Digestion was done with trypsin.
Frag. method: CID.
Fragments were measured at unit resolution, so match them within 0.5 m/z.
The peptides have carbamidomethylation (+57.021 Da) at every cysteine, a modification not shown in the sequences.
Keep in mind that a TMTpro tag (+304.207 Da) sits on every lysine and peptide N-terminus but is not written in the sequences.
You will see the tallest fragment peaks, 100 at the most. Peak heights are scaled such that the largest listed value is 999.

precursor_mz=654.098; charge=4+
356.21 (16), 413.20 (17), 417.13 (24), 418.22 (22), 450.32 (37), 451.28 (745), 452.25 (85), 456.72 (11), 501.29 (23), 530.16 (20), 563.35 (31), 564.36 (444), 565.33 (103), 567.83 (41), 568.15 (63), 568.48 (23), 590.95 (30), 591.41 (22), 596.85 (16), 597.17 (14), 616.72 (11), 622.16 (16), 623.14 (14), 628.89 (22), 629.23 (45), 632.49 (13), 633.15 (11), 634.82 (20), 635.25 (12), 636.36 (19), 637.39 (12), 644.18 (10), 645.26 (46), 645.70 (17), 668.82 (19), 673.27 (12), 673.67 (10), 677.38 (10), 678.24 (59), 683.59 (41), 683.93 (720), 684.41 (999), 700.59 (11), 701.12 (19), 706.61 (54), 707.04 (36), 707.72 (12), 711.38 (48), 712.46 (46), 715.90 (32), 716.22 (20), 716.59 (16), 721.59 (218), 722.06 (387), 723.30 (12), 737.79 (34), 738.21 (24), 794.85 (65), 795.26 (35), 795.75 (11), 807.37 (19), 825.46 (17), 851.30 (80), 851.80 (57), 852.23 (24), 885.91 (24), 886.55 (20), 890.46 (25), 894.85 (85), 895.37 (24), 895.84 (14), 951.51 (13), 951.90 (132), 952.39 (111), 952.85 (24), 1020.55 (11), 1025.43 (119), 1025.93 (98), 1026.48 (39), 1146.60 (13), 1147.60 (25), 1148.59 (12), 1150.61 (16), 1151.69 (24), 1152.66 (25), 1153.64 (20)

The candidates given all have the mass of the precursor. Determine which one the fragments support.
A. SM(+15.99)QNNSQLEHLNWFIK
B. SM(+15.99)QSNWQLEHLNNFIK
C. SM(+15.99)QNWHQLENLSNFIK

Final answer: C, SM(+15.99)QNWHQLENLSNFIK.

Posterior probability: 0.98
Annotation:
  451.28 y1+
  564.36 y2+
  711.38 y3+
  634.82 y8++
  737.79 b9++
  794.85 b10++
  851.30 b11++
  894.85 b12++
  951.90 b13++
  1025.93 b14++
  452.25 y1+ isotope
  565.33 y2+ isotope